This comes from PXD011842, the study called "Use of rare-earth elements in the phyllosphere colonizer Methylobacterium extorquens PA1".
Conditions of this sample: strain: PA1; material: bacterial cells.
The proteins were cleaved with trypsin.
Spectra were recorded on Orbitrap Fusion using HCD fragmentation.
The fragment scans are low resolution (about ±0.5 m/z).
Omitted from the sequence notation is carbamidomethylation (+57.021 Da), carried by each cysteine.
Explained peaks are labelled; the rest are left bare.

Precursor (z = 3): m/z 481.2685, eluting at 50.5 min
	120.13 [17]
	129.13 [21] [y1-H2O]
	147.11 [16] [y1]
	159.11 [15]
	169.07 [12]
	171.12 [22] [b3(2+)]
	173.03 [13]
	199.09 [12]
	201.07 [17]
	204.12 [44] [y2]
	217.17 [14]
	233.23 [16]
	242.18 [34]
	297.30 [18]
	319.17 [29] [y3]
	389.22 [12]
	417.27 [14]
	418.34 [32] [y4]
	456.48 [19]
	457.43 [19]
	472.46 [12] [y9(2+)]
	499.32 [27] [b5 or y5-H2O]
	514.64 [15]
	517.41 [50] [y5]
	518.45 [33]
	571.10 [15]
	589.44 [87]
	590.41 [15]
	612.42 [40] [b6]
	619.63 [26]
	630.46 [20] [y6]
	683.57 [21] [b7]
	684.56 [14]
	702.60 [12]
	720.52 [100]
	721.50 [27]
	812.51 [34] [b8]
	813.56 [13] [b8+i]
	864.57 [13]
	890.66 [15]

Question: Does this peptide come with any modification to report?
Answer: None.

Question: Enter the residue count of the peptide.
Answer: 14 amino acid residues.

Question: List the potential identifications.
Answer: KPDSAIAEIVVDGK (confidence 0.99)

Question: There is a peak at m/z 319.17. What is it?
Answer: It is y3 at m/z 319.17: the last 3 residues (DGK), charge 1+.

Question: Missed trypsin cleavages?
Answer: None.

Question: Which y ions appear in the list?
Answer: y1, y2, y3, y4, y5, y6 and y9.

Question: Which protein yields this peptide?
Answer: STAS/SEC14 domain-containing protein (KEC54_07920, A0AAX3WN49), residues 7 to 20 (not unique: other genes encoding it, 2).